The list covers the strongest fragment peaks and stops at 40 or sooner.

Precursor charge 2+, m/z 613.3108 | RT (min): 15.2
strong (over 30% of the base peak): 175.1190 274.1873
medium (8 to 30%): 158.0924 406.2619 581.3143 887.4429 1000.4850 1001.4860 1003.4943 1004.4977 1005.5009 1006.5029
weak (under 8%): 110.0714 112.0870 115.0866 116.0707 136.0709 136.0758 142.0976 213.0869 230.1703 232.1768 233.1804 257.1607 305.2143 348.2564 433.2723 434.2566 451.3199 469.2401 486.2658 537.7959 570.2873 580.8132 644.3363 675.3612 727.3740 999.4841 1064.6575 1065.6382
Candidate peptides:
* [TMTpro]-EM[Oxidation]GTPDVR picked at isotope +1, 75%
Observed mass: 1224.607 Da (M+1 peak)
Matched peaks: [(112.0870, "imm(R-NH3)"), (158.0924, "y(1)-NH3"), (175.1190, "y(1)"), (213.0869, "PD internal"), (257.1607, "y(2)-NH3"), (274.1873, "y(2)"), (305.2143, "intact tag"), (406.2619, "a(1)"), (434.2566, "b(1)"), (469.2401, "y(4)-NH3"), (486.2658, "y(4)"), (570.2873, "y(5)-NH3"), (580.8132, "precursor-CH4SO^2+"), (581.3143, "precursor-CH4SO^2+ 13C"), (644.3363, "y(6)"), (675.3612, "b(4)-CH4SO"), (727.3740, "y(7)-CH4SO"), (887.4429, "b(6)-CH4SO")]

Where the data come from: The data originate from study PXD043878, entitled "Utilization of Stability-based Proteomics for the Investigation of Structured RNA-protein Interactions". The sample was sourced from Homo sapiens. The sample: strain: LNCaP; material: nuclear lysate. The proteins had been digested by trypsin. Which instrument and fragmentation? Orbitrap Exploris 480 and HCD.